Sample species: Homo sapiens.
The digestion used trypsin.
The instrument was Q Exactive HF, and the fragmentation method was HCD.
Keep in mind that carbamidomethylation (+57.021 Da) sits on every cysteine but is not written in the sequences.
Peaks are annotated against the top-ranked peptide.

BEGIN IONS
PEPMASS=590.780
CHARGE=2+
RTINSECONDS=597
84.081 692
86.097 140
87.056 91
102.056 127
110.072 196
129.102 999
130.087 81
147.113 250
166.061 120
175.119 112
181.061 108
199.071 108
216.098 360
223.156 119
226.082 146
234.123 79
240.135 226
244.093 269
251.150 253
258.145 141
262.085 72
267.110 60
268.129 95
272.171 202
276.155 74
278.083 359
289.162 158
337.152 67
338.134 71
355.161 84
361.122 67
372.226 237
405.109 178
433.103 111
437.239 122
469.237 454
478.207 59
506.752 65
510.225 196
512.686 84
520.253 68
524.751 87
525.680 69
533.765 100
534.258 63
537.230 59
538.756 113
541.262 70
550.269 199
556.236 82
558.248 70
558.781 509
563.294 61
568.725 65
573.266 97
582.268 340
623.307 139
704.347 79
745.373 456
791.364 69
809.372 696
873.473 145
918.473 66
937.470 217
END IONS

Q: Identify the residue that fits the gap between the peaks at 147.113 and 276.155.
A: The spacing comes out at 129.042. That corresponds to glutamate (E), residue mass 129.043.

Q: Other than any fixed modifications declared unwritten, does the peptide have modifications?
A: Affirmative: oxidation on M8.

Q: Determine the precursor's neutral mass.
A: 1179.545 Da, i.e. (m/z − 1.00728) × 2.

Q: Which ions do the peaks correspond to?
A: 147.11 y1 +K; 276.16 y2 +E; 510.23 y4 +SM[+15.9949]; 623.31 y5 +I; 809.37 y7 +GE; 937.47 y8 +K; 469.24 y8^2+; 533.77 y9^2+ +E; 244.09 b2 +NE; 558.25 b5 +KGE; 129.10 y1-18; 130.09 y1-17; 258.15 y2-18; 745.37 y7-64; 791.36 y7-18; 873.47 y8-64; 437.24 y8-64^2+; 524.75 y9-18^2+; 226.08 b2-18; 355.16 b3-17; 87.06 a1; 216.10 a2; 558.78 p-64^2+; 582.27 p-17^2+; 84.08 Imm-K-17; 86.10 Imm-L/I; 102.06 Imm-E

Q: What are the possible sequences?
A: NEKGEISM[+15.9949]EK [0.99]